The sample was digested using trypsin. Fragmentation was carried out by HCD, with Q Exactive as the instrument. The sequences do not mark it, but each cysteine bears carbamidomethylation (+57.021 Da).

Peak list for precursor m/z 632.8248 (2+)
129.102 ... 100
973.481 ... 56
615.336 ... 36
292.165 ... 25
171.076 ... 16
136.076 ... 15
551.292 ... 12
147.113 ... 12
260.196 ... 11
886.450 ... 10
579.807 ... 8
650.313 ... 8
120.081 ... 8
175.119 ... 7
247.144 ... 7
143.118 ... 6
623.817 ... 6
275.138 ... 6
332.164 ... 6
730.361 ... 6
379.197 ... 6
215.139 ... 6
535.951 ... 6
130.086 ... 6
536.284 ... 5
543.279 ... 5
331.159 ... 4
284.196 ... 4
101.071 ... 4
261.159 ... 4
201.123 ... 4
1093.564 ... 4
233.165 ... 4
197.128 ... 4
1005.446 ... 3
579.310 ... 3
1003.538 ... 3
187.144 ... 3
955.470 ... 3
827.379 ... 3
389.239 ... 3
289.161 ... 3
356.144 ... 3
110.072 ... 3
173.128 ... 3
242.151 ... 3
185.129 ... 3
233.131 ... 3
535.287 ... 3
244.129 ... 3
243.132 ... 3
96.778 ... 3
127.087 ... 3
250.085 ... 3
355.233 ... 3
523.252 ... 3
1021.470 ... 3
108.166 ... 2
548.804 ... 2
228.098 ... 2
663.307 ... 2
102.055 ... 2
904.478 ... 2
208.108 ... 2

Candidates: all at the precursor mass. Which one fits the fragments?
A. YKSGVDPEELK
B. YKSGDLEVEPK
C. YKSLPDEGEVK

Answer: A
Number of matched b and y ions: 13 for A, 7 for B and 6 for C.

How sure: 99%
Peaks accounted for: y1 147.11; y2 260.20; y3 389.24; y5 615.34; y6 730.36; y8 886.45; y9 973.48; y10++ 551.29; b2 292.17; b3 379.20; b5 535.29; b6 650.31; b9 1005.45; y1-H2O 129.10; y1-NH3 130.09; y9-H2O 955.47; b2-NH3 275.14; parent-H2O++ 623.82; internal-EL-CO 215.14; internal-EL 243.13; internal-SGV 244.13; internal-PEE 356.14; Imm-E 102.06; Imm-Y 136.08